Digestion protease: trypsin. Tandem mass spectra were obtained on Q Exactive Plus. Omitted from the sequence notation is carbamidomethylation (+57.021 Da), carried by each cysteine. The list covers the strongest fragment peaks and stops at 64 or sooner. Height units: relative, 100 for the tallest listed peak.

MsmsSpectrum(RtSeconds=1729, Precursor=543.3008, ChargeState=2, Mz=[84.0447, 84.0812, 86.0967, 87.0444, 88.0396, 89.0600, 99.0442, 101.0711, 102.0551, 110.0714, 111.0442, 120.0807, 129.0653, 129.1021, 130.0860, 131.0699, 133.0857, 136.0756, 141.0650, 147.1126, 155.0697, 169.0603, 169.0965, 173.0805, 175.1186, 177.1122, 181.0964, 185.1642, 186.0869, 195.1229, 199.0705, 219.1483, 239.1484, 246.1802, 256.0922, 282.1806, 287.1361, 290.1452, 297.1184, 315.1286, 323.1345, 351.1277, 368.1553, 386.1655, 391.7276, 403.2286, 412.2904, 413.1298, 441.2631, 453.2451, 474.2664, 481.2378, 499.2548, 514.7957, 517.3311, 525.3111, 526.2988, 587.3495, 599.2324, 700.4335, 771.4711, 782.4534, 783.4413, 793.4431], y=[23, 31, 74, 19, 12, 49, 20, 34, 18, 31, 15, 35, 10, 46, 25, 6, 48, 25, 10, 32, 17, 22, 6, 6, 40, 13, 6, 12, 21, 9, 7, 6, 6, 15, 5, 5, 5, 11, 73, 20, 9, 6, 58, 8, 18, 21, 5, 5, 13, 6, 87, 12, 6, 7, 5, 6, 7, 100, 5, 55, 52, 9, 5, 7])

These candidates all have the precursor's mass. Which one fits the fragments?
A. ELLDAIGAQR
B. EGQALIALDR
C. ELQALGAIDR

B fits best. b and y ions with a match: 1 for A, 10 for B and 4 for C.

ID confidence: firm
Identified fragments: imm E-H2O at 84.0447, imm L/I at 86.0967, imm D at 88.0396, imm Q at 101.0711, a(1) at 102.0551, b(2)-H2O at 169.0603, y(1) at 175.1186, int GQ at 186.0869, a(3) at 287.1361, y(2) at 290.1452, b(3)-H2O at 297.1184, b(3) at 315.1286, b(4)-H2O at 368.1553, b(4) at 386.1655, y(3) at 403.2286, y(8)-H2O^2+ at 441.2631, y(4) at 474.2664, b(5)-H2O at 481.2378, b(5) at 499.2548, y(5) at 587.3495, y(6) at 700.4335, y(7) at 771.4711